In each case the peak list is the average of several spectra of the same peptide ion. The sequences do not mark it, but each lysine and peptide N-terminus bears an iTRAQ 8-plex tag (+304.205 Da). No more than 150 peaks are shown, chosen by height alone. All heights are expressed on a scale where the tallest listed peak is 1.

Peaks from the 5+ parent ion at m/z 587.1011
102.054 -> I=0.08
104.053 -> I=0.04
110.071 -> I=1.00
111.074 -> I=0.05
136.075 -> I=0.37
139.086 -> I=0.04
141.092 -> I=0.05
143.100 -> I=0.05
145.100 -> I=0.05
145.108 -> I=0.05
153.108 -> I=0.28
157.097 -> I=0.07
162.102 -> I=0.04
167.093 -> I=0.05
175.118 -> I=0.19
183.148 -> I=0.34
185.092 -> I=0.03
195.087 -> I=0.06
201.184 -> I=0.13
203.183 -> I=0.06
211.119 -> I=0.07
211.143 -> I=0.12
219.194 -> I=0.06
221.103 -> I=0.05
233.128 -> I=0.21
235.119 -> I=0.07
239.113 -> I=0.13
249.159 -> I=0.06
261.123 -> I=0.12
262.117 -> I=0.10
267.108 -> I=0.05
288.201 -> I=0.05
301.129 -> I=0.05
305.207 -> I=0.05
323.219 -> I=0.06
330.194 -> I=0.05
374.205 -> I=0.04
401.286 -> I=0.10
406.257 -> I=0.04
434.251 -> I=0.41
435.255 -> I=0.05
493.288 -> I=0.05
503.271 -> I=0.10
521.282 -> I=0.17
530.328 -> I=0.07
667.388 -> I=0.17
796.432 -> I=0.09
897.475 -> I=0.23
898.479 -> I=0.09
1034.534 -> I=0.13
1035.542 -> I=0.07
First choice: ESPYLTHPIFNMYHTEHELLR - very strong, 99%
Modifications: only the fixed ones
Calculated mass: 2930.4692 Da
Matched intensity: 82%
Bond coverage: 10 of 20
Order taken from the database: P3-Y13
Marked peaks:
m/z 102.054: immonium E
m/z 104.053: immonium M
m/z 110.071: immonium H
m/z 111.074: immonium H M+1
m/z 136.075: immonium Y
m/z 157.097: int SP-CO
m/z 175.118: y1
m/z 183.148: int PI-CO
m/z 185.092: int SP
m/z 211.119: int TH-CO
m/z 211.143: int PI
m/z 221.103: int TH-H2O
m/z 233.128: int PY-CO
m/z 235.119: int HP
m/z 239.113: int TH
m/z 261.123: int PY
m/z 262.117: int FN
m/z 267.108: int EH
m/z 288.201: y2
m/z 301.129: int YH
m/z 305.207: cleaved tag
m/z 374.205: int PYL
m/z 401.286: y3
m/z 406.257: a1
m/z 434.251: b1
m/z 435.255: b1 M+1
m/z 493.288: a2
m/z 503.271: b2-H2O
m/z 521.282: b2
m/z 530.328: y4
m/z 667.388: y5
m/z 796.432: y6
m/z 897.475: y7
m/z 898.479: y7 M+1
m/z 1034.534: y8
m/z 1035.542: y8 M+1

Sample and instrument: The sample comes from Arabidopsis thaliana. Which fragmentation method? HCD.